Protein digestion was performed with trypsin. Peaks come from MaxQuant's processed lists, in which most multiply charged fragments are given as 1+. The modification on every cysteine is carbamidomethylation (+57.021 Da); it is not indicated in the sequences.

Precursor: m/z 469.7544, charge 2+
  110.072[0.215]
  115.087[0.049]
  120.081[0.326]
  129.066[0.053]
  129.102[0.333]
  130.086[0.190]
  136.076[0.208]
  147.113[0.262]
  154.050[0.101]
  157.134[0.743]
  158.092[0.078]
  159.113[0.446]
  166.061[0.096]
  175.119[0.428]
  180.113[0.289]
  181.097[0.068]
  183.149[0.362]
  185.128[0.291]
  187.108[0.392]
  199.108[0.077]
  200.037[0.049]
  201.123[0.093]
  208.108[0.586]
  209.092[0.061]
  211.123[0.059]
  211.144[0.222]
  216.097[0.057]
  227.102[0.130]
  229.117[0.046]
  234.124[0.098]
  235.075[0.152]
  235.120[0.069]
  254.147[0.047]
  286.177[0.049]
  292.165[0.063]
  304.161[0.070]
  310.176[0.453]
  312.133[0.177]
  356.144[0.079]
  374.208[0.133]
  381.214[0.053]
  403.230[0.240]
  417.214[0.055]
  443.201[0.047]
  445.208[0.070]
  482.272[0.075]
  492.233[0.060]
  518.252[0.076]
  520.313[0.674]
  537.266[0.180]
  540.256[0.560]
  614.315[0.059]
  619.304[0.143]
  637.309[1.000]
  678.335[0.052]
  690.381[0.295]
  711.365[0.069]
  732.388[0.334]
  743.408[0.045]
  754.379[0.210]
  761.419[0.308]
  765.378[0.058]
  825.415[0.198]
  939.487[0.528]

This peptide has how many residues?
8 residues long.

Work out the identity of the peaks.
y1 +K 147.11, y2 +Y 310.18, y4 +PI 520.31, y6 +SM[+15.9949] 754.38, y7 +A 825.42, b2 +LA 185.13, y1-H2O 129.10, y1-NH3 130.09, y2-H2O 292.17, y6-CH4SO 690.38, y7-CH4SO 761.42, b3-H2O 254.15, a2 157.13, internal-PIY 374.21, internal-SM[+15.9949]PI 445.21, immonium Y 136.08

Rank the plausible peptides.
LASM[+15.9949]PIYK
Probability: 0.99